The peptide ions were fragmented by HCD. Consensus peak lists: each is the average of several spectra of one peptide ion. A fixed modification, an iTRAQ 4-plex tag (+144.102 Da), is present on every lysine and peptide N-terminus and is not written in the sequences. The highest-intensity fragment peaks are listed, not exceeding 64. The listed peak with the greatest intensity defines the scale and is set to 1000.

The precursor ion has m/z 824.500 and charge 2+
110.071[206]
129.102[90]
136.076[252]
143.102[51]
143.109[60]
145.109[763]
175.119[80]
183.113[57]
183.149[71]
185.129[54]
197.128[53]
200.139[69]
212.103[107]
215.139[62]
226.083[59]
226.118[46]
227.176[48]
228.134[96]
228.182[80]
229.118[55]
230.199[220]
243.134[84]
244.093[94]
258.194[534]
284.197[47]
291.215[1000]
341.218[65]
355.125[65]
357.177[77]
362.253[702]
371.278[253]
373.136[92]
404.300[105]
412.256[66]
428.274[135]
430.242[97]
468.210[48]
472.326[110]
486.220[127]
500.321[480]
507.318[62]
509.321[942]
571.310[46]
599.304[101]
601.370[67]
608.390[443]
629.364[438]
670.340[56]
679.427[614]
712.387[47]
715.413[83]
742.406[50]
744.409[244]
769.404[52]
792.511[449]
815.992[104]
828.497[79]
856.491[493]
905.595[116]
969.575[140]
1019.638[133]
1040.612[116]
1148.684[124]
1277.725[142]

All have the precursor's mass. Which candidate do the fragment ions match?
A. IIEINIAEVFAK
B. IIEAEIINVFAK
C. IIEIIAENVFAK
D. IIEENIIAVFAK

D, i.e. IIEENIIAVFAK. The counts of b and y ions that match are 10 for A, 10 for B, 10 for C and 17 for D.

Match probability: 0.99
Ion assignments: {"intact tag": 145.109, "internal IA": 185.129, "internal NI-CO": 200.139, "internal IE-CO": 215.139, "internal EN-H2O": 226.083, "internal II": 227.176, "internal NI": 228.134, "a1": 230.199, "internal IE": 243.134, "internal EN": 244.093, "b1": 258.194, "internal IAV": 284.197, "y1": 291.215, "internal NII": 341.218, "internal EEN-H2O": 355.125, "internal ENI": 357.177, "y2": 362.253, "b2": 371.278, "internal EEN": 373.136, "internal NIIA": 412.256, "a3": 472.326, "internal IEEN": 486.220, "b3": 500.321, "y3": 509.321, "a4": 601.370, "y4": 608.390, "b4": 629.364, "y5": 679.427, "y6": 792.511, "parent-NH3++": 815.992, "a6": 828.497, "b6": 856.491, "y7": 905.595, "b7": 969.575, "y8": 1019.638, "b8": 1040.612, "y9": 1148.684, "y10": 1277.725}